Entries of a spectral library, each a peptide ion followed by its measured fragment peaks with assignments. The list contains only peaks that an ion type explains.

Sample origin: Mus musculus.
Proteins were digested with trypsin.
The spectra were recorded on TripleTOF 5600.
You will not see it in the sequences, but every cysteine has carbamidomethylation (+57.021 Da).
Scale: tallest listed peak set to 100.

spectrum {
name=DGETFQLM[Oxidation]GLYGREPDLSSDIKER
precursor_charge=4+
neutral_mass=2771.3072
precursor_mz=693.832
idx;Ion m/z;height;Annotation
1;120.078;40;immonium F
2;284.083;27;b3-H2O
3;302.100;94;b3
4;377.182;31;int(TFQ)
5;385.130;42;b4-H2O
6;403.146;74;b4
7;432.253;38;y3
8;532.211;34;b5-H2O
9;545.336;68;y4
10;612.313;30;y16^3
11;660.366;36;y5
12;661.328;31;y17^3
13;689.329;46;parent-H2O^4
14;689.575;39;parent-NH3^4
15;699.014;31;y18^3
16;741.703;53;y19^3
17;790.732;88;y20^3
18;824.412;84;y21^3
19;834.436;58;y7
20;917.975;100;y16^2
21;947.512;56;y8
22;959.489;43;y17-CH4SO^2
23;991.497;26;y17^2
24;1048.036;36;y18^2
25;1159.597;41;y10
26;1501.766;69;y13
27;1664.841;93;y14
28;1981.932;49;y17
29;2031.051;34;y18-CH4SO
}
Match confidence: 99%

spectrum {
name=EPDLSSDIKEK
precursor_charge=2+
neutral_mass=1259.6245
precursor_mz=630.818
idx;Ion m/z;height;Annotation
1;209.095;14;b2-H2O
2;258.148;6;y2-H2O
3;276.158;6;y2
4;316.152;2;int(DLS)
5;324.121;18;b3-H2O
6;403.182;3;int(DLSS)
7;404.251;10;y3
8;437.204;4;b4-H2O
9;517.340;8;y4
10;524.237;7;b5-H2O
11;719.390;13;y6
12;726.291;2;b7-H2O
13;806.421;31;y7
14;919.512;6;y8
15;1034.537;6;y9
16;1096.518;2;b10-H2O
17;1131.591;3;y10
18;1260.634;100;parent
}
Match confidence: 99%

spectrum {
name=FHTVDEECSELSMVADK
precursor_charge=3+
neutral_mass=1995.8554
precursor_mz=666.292
idx;Ion m/z;height;Annotation
1;133.042;13;immonium C(cam)
2;262.137;12;y2
3;285.132;35;b2
4;333.175;40;y3
5;386.183;10;b3
6;432.245;25;y4
7;570.249;9;y10^2
8;617.743;12;b10^2
9;650.315;100;y6
10;674.281;10;b11^2
11;711.296;11;b6-H2O
12;729.307;17;b6
13;763.416;35;y7
14;832.846;7;b14^2
15;840.358;13;b7-H2O
16;858.366;22;b7
17;892.433;25;y8
18;961.467;9;y9-H2O
19;979.491;31;y9
20;1018.380;10;b8
21;1087.429;11;b9-H2O
22;1234.490;12;b10
23;1416.585;7;b12-H2O
}
Match confidence: 99%

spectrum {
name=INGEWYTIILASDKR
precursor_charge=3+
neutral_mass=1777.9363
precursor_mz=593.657
idx;Ion m/z;height;Annotation
1;303.217;100;y2
2;505.271;20;y4
3;576.300;14;y5
4;689.399;35;y6
5;802.484;50;y7
6;847.374;12;b7-NH3
7;864.385;12;b7
8;915.557;12;y8
9;959.474;12;b8-H2O
10;1016.607;22;y9
11;1533.821;15;y13-H2O
}
Match confidence: 99%